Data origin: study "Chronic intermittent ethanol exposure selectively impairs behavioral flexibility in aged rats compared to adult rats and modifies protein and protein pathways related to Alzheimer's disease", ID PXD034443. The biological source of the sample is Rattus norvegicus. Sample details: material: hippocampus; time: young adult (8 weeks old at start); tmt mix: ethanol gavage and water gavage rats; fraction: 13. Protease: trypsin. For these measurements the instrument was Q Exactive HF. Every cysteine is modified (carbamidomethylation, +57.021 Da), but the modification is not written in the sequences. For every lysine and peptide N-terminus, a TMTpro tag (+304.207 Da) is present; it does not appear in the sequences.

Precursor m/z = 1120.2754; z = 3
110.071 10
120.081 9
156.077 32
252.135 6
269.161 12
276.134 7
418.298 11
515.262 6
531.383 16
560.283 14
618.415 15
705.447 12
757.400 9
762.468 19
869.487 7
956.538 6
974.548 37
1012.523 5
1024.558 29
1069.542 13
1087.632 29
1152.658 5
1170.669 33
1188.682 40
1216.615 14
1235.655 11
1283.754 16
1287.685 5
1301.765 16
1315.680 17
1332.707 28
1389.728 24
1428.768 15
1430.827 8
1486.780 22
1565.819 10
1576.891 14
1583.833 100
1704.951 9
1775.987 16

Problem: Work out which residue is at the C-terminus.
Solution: The residue is histidine (H).

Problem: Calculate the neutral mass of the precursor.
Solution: 3357.804 Da = 3 × (m/z − 1.00728).

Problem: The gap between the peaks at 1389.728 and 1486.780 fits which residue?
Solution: The gap comes to 97.052. The residue that fits is proline (P), residue mass 97.053.

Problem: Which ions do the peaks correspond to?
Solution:
110.071 Imm-H
120.081 Imm-F
156.077 y1
252.135 int(PPG)
269.161 y2
276.134 int(QF)
418.298 b1
531.383 b2
560.283 int(PPGPPN)
618.415 b3
705.447 b4
757.400 y7
762.468 b5
956.538 b7-H2O
974.548 b7
1024.558 y10
1087.632 b8
1170.669 b9-H2O
1188.682 b9
1235.655 y12
1283.754 b10-H2O
1301.765 b10
1315.680 y13-NH3
1332.707 y13
1389.728 y14
1486.780 y15
1576.891 b12
1583.833 y16
1704.951 b13
1775.987 b14

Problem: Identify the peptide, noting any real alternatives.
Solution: LLSSGPDLTLQFQAPPGPPNPGLGQGFVLH (near certain)

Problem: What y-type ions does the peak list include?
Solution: y1, y2, y7, y10, y12, y13, y14, y15 and y16.

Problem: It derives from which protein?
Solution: Seizure 6-like protein 2 (Sez6l2, A6I9J3), residues 605 to 634.

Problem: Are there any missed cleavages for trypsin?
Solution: No.

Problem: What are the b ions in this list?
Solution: b1, b2, b3, b4, b5, b7, b8, b9, b10, b12, b13 and b14.